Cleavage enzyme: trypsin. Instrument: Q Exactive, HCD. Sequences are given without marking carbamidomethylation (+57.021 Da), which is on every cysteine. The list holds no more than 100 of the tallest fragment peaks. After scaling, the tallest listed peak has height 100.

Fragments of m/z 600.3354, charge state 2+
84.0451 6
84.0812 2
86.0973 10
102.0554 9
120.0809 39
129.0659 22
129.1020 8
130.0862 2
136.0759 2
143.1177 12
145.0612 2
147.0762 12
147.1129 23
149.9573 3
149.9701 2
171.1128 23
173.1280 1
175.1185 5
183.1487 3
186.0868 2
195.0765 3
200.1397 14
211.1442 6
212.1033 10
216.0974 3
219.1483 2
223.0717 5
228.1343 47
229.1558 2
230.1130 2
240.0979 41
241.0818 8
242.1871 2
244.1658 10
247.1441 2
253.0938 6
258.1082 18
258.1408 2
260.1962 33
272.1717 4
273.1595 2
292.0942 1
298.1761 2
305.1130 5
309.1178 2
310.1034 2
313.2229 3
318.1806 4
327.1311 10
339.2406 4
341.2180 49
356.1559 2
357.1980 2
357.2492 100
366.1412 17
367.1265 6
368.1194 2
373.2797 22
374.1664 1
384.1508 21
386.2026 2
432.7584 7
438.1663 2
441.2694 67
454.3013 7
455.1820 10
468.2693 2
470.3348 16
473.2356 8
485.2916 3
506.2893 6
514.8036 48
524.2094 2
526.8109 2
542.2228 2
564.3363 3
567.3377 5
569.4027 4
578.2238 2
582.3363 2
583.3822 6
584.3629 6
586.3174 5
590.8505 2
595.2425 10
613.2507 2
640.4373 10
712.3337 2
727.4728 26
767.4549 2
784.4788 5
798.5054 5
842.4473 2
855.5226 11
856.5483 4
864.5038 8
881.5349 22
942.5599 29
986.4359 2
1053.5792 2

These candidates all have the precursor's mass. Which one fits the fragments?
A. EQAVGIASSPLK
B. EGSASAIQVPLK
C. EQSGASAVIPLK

C, EQSGASAVIPLK. b and y ions with a match: 5 for A, 4 for B and 11 for C.

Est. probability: 99%
Peak identities: 84.0451 immonium E-H2O | 84.0812 immonium K-NH3 | 86.0973 immonium L/I | 102.0554 a1 | 129.1020 y1-H2O | 130.0862 y1-NH3 | 147.1129 y1 | 216.0974 internal SGA | 230.1130 a2 | 240.0979 b2-H2O | 241.0818 b2-NH3 | 242.1871 y2-H2O | 258.1082 b2 | 260.1962 y2 | 327.1311 b3-H2O | 339.2406 y3-H2O | 357.2492 y3 | 384.1508 b4-H2O | 455.1820 b5-H2O | 470.3348 y4 | 526.8109 y11-H2O++ | 542.2228 b6-H2O | 569.4027 y5 | 613.2507 b7-H2O | 640.4373 y6 | 712.3337 b8-H2O | 727.4728 y7 | 798.5054 y8 | 855.5226 y9 | 942.5599 y10